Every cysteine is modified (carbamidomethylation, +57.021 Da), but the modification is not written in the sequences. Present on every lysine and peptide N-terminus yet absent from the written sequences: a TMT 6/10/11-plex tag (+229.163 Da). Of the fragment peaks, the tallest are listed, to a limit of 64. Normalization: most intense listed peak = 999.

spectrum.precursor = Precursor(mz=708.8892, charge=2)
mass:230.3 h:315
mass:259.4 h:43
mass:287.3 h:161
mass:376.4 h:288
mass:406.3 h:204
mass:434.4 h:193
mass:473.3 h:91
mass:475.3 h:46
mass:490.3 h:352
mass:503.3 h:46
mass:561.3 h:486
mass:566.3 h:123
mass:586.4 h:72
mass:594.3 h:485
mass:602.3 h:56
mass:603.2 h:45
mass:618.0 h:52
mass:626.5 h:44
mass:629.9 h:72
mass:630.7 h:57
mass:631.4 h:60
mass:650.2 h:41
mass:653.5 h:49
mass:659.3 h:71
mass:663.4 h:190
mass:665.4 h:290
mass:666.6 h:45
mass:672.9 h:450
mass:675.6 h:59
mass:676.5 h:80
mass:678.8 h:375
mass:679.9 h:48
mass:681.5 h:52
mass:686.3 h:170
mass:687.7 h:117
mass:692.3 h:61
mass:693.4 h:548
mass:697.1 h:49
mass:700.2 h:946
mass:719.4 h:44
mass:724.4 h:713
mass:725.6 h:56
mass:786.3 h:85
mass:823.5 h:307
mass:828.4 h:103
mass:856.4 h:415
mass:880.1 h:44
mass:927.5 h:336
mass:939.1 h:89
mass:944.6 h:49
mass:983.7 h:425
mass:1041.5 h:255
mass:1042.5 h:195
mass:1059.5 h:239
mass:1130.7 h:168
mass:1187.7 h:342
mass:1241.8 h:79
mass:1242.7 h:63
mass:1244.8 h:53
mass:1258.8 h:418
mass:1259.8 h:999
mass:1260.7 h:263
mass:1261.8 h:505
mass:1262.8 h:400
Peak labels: 287.3 [b1+]; 376.4 [y1+]; 406.3 [a2+]; 434.4 [b2+]; 473.3 [y2-NH3+]; 490.3 [y2+]; 561.3 [y3+]; 566.3 [a3+]; 594.3 [b3+]; 665.4 [a4+]; 693.4 [b4+]; 700.2 [precursor-H2O++]; 724.4 [y4+]; 725.6 [y4+ 13C]; 823.5 [y5+]; 856.4 [b5+]; 927.5 [b6+]; 1041.5 [b7+]; 1042.5 [b7+ 13C]; 1130.7 [y7+]
Putative peptide: GFCVYANK (confidence 0.99)
Elemental formula: C59[13C]8H103N13[15N]2O16S
Theoretical neutral mass: 1415.7637 Da
Precursor error: +0.1 ppm
Explained intensity: 49%
Bonds covered: 7 of 7
Protein: MORN motif protein (PAPYR_3775, A0ABQ8UNL6)
Taxon: Paratrimastix pyriformis
Observed mass: 1415.764 Da
Order taken from the database: none

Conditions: Organism: Paratrimastix pyriformis. Recorded for this sample: material: cells; tmt channels: differential centrifugation subcellular fractions (LOPIT). Proteolysis was carried out with trypsin. Setup: Orbitrap Fusion, CID. Fragments were measured at unit resolution, so match them within 0.5 m/z.